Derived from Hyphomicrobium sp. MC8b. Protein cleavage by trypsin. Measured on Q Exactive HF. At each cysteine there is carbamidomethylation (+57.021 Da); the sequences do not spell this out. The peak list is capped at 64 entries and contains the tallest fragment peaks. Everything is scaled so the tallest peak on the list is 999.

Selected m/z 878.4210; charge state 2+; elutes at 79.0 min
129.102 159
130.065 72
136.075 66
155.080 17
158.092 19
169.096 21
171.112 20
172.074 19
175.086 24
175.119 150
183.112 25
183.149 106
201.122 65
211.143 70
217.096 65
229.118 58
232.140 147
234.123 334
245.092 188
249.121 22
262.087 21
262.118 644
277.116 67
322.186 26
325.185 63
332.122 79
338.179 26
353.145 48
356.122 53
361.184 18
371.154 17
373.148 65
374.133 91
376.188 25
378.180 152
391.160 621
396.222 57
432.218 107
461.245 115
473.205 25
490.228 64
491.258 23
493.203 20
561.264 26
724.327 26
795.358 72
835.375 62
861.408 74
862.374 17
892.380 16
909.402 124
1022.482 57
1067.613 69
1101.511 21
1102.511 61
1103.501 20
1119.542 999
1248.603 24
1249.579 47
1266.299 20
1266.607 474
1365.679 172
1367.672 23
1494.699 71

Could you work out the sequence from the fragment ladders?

The precursor sits at m/z 878.4210 with charge 2+, so the neutral mass is 1754.827 Da.

y-ion series, C-terminus onward, starting at 19.018 (water plus a proton):
y1 175.119: +156.101 = R
y2 232.140: +57.021 = G
y3 361.184: +129.044 = E
y4 432.218: +71.034 = A
y5 561.264: +129.046 = E
y6 724.327: +163.063 = Y
y7 795.358: +71.031 = A
y8 909.402: +114.044 = N
y9 1022.482: +113.080 = L/I
y10 1119.542: +97.060 = P
y11 1266.607: +147.065 = F
y12 1365.679: +99.072 = V
From the last y ion to the intact peptide (MH+): 390.16 = a gap, left open

Stepping through the b ions from the N-terminus, beginning from a proton (1.007):
b2 262.118: +261.111 = a gap that may be F + N (this step gives no order)
b3 391.160: +129.042 = E
b4 490.228: +99.068 = V

Putting the steps together: [gap 261.111]EVFPLNAYEAEGR. This is not a full sequence. Leu and Ile weigh the same, so both are written L.

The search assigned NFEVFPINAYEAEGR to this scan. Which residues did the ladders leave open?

261.111 = NF (calculated 261.111)
The peptide's calculated mass is 1754.826 Da.

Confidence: confident, 99%
Fragment ions:
1119.542  y10+
262.118  b2+
391.160  b3+
1266.607  y11+
234.123  a2+
245.092  b2-NH3+
1365.679  y12+
175.119  y1+
232.140  y2+
909.402  y8+
432.218  y4+
183.149  internal PI-CO
374.133  b3-NH3+
795.358  y7+
1494.699  y13+
211.143  internal PI
277.116  internal FE
136.075  imm(Y)
373.148  b3-H2O+
201.122  internal EV-CO
490.228  b4+
325.185  internal PIN
1102.511  y10-NH3+
229.118  internal EV
396.222  internal PINA
1022.482  y9+
1249.579  y11-NH3+
561.264  y5+
724.327  y6+
376.188  internal FEV
473.205  b4-NH3+
1248.603  y11-H2O+
249.121  internal FE-CO
158.092  y1-NH3+
361.184  y3+
892.380  y8-NH3+